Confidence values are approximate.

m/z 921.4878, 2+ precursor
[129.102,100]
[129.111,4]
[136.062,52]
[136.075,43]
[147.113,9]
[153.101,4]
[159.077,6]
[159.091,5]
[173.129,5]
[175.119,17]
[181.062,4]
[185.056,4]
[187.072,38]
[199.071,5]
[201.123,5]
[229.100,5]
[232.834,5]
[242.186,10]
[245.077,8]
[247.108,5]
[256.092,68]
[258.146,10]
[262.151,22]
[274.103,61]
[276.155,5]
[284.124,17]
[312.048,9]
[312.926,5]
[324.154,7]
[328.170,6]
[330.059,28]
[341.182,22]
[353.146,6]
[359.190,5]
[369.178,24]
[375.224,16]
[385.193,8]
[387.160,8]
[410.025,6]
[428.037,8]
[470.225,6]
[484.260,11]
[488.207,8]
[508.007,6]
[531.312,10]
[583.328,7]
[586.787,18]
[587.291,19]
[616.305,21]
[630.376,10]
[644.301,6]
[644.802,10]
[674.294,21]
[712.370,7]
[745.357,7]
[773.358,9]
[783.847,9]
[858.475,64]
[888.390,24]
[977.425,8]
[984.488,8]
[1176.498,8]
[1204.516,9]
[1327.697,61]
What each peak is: y1 (147.113), y2 (276.155), y3 (375.224), y5 (531.312), y6 (630.376), y8 (858.475), y13 (1327.697), b2 (187.072), b3 (274.103), b10 (984.488), y1-18 (129.102), y2-18 (258.146), b3-18 (256.092), b4-18 (369.178), a2 (159.077), int PGE (284.124), int VPM (328.170), int PMVG (385.193), int PGESV (470.225), int PMVGV (484.260), int PMVGVV (583.328)
Shortlist: {"GESLKPGESVPMVGVVEK": "high"}
Monoisotopic mass: 1840.9605 Da | Matched intensity: 52% | Neutral mass: 1840.961 Da | Order taken from the database: G1-E2, L4-K5, P6-V10, P11-M12, G14-V15

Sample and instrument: This one is from Klebsiella pneumoniae. The sample: extract: phosphopeptide enrichment. Protease used: trypsin. Mass spectrometer: TripleTOF 5600.